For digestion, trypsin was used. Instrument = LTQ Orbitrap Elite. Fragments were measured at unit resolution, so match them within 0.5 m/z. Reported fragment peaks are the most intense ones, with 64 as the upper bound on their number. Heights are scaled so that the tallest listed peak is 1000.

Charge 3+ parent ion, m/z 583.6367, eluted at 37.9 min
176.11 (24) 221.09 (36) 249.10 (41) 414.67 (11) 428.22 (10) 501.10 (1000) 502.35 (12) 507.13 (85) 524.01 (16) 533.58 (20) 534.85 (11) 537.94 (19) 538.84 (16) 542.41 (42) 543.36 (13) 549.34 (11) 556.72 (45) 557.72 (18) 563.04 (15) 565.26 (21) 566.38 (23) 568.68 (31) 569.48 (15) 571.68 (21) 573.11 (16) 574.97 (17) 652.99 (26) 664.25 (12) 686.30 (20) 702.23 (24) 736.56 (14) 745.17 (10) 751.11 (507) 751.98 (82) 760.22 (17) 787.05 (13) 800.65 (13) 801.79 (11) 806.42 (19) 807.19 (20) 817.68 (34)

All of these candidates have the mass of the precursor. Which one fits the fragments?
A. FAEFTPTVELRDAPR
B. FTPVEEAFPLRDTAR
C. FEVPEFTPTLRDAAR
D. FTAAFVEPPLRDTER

B. Totals of matched b and y ions: 1 for A, 8 for B, 4 for C and 5 for D.

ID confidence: confident
Ions assigned: a2 at 221.09, b2 at 249.10, y13+++ or b9-H2O++ at 501.10, b10++ at 566.38, y11++ at 652.99, y13++ at 751.11